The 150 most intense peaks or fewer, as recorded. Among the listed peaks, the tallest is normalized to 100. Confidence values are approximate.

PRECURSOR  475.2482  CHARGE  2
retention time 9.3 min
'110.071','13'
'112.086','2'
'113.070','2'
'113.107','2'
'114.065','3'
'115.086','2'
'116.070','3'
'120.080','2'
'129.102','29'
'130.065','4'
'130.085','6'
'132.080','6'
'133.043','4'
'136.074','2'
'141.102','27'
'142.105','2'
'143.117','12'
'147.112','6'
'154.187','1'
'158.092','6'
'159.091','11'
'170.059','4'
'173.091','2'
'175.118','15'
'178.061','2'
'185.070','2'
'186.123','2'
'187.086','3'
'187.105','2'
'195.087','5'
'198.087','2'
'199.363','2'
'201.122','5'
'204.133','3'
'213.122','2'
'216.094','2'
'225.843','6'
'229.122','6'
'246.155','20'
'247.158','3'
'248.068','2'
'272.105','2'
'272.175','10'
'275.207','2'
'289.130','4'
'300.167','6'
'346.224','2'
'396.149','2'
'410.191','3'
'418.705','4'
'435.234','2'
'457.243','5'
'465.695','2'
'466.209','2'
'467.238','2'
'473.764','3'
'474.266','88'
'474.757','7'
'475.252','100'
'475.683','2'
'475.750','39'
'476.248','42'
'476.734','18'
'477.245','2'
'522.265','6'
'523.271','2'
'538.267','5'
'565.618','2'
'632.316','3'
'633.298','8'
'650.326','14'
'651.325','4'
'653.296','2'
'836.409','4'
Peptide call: LWQSC(+57.02)KK (confidence 99%)
Modified residues: carbamidomethylation on C5
Precursor error: -3.4 ppm
Bond coverage: 6 of 6
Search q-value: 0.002
Protein match: AT-rich interactive domain-containing protein 2 (ARID2, Q68CP9)
Residues: 1635-1641
Protein's organism: Homo sapiens
Observed mass: 948.482 Da
Cleavage: one end was not made by the enzyme
Fragment annotation:
ion	m/z
y1-H2O	129.102
y5	650.326
imm. W	159.091
a2	272.175
y5-NH3	633.298
y1	147.112
y4	522.265
b2	300.167
y1-NH3	130.085
y6²⁺	418.705
imm. C(cam)	133.043
y5+i	651.325
y6	836.409
y5-H2O	632.316
y6-NH3²⁺	410.191
y3	435.234
y2	275.207
y4+i	523.271

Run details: This one is from Homo sapiens. Sample conditions: strain: Expi293F; material: purified recombinant PBAF complex bound to acetylated nucleosome; treatment: DSS cross-linking with ADP-BeF3. Enzyme: trypsin. Fragmentation: HCD; instrument: Q Exactive.